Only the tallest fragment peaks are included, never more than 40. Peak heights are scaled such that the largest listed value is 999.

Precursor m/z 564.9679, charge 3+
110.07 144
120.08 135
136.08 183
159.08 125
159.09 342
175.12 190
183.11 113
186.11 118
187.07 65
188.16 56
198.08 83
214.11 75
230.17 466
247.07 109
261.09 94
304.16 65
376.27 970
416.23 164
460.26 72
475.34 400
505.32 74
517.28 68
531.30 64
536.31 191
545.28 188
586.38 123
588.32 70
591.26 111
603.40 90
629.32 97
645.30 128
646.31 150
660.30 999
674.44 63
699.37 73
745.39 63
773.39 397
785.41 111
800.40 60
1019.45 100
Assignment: [TMT6plex]-GEEN[Deamidated]LMDAQVK[TMT6plex]
Confidence: 0.99
Next best: none
Mods: a TMT 6/10/11-plex tag on the N-terminus, deamidation on N4 and a TMT 6/10/11-plex tag on K11
Chemical formula: C66[13C]8H123N15[15N]2O25S
Precursor error: +0.8 ppm
Explained intensity: 61%
Cleavages seen: 8 of 10
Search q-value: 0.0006
Measured neutral mass: 1691.882 Da
Order not fixed by the main ion series: G1-E2, M6-D7
Ions assigned: 376.27: y(1) | 475.34: y(2) | 603.40: y(3) | 674.44: y(4) | 416.23: b(2) | 545.28: b(3) | 660.30: b(4) | 773.39: b(5) | 1019.45: b(7) | 586.38: y(3)-NH3 | 517.28: a(3) | 745.39: a(5) | 159.08: DA-CO internal | 187.07: DA internal | 247.07: MD internal | 230.17: cleaved tag

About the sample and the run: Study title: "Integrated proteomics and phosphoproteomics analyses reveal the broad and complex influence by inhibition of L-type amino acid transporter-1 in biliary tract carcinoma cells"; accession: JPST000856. Sample species: Homo sapiens. Proteolytic enzyme: trypsin. Mass spectrometer used: Q Exactive.